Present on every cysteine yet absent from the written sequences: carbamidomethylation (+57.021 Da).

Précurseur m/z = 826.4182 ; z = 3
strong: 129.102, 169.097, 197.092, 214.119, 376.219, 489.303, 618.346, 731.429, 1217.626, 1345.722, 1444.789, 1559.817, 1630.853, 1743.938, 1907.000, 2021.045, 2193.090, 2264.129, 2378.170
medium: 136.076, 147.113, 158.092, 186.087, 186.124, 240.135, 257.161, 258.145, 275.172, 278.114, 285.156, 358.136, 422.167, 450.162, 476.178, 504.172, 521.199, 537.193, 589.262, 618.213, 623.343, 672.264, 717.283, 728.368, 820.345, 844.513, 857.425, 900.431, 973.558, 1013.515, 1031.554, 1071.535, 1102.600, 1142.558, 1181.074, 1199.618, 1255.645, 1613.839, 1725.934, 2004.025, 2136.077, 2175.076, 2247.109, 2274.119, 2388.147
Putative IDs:
* VNAGDNYIADVKDEELLELTQK, probability 99%
PTMs: none
Elemental formula: C107H173N27O40
Calculated monoisotopic mass: 2476.2333 Da
Matched intensity: 86%
Backbone bonds with an ion: 21 of 21
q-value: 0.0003
Order not shown by the fragments: none
Fragment assignments:
- 129.102: y1-H2O
- 136.076: immonium Y
- 147.113: y1
- 158.092: int(NA-CO)
- 186.087: int(NA)
- 186.124: a2
- 197.092: b2-NH3
- 214.119: b2
- 257.161: a3
- 258.145: y2-NH3
- 275.172: y2
- 278.114: int(NY)
- 285.156: b3
- 358.136: int(NAGD)
- 376.219: y3
- 450.162: int(GDNY)
- 489.303: y4
- 618.346: y5
- 717.283: b7-NH3
- 731.429: y6
- 844.513: y7
- 973.558: y8
- 1102.600: y9
- 1181.074: y21-NH3^2
- 1199.618: y10-H2O
- 1217.626: y10
- 1345.722: y11
- 1444.789: y12
- 1559.817: y13
- 1613.839: y14-NH3
- 1630.853: y14
- 1725.934: y15-H2O
- 1743.938: y15
- 1907.000: y16
- 2004.025: y17-NH3
- 2021.045: y17
- 2136.077: y18
- 2175.076: y19-H2O
- 2193.090: y19
- 2247.109: y20-NH3
- 2264.129: y20
- 2378.170: y21

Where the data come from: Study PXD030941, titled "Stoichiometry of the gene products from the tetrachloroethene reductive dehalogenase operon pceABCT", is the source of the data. The proteins had been digested by trypsin. The instrument used was Orbitrap Exploris 480.